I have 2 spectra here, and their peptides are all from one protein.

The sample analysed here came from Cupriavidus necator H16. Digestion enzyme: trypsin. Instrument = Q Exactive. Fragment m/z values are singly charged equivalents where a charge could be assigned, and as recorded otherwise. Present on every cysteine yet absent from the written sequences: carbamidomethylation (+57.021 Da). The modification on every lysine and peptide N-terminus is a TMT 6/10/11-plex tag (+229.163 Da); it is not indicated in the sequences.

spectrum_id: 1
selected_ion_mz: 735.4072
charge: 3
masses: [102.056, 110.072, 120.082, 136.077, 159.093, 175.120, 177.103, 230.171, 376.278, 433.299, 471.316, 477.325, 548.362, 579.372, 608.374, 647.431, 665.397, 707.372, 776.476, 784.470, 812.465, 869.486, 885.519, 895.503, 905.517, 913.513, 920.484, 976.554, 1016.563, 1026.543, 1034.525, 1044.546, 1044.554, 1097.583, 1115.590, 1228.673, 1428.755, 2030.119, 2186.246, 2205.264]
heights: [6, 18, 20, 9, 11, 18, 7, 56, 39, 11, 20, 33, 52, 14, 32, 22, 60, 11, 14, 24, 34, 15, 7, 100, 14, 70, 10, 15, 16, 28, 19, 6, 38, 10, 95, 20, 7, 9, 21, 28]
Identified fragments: 376.278 y1 +K, 477.325 y2 +T, 548.362 y3 +A, 647.431 y4 +V, 776.476 y5 +E, 905.517 y6 +Q(+0.98), 976.554 y7 +A, 471.316 b3 +AGL, 608.374 b4 +H, 665.397 b5 +G, 812.465 b6 +F, 913.513 b7 +T, 1044.546 b8 +M, 1115.590 b9 +A, 1228.673 b10 +L, 1428.755 b12 +AQ(+0.98), 895.503 b7-18, 1026.543 b8-18, 1097.583 b9-18, 784.470 a6, 885.519 a7, 1016.563 a8, 102.056 imm E, 110.072 imm H, 120.082 imm F, 230.171 whole tag
Candidate sequences:
1. AGLHGFTMALAQ(+0.98)EVATK [99%]

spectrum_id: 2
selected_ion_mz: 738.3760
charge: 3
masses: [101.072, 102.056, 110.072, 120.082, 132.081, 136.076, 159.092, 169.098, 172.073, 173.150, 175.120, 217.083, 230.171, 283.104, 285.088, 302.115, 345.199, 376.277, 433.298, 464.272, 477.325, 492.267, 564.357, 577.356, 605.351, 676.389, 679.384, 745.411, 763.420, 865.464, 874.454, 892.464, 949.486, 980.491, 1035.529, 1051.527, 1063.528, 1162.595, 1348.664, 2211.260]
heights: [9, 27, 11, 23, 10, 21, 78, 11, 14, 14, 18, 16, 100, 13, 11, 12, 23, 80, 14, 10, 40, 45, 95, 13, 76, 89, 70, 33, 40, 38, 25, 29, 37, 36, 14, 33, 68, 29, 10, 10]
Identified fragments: 376.277 y1 +K, 477.325 y2 +T, 564.357 y3 +S, 679.384 y4 +D, 865.464 y5 +W, 980.491 y6 +D, 1051.527 y7 +A, 345.199 b1 +D, 492.267 b2 +F, 605.351 b3 +I, 676.389 b4 +A, 763.420 b5 +S, 892.464 b6 +E, 949.486 b7 +G, 1063.528 b8 +N, 1162.595 b9 +V, 1348.664 b11 +AD, 745.411 b5-18, 874.454 b6-18, 464.272 a2, 577.356 a3, 1035.529 a8, 172.073 int(GN), 217.083 int(SE), 302.115 int(DW), 102.056 imm E, 120.082 imm F, 159.092 imm W, 230.171 whole tag
Candidate sequences:
1. DFIASEGNVADWDSTK [99%]

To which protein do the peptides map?
Acetoacetyl-CoA reductase (phaB, P14697).

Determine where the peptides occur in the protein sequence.
DFIASEGNVADWDSTK (54-69), AGLHGFTMALAQEVATK (158-174).

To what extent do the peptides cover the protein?
covered=33; length=246 residues; coverage=13%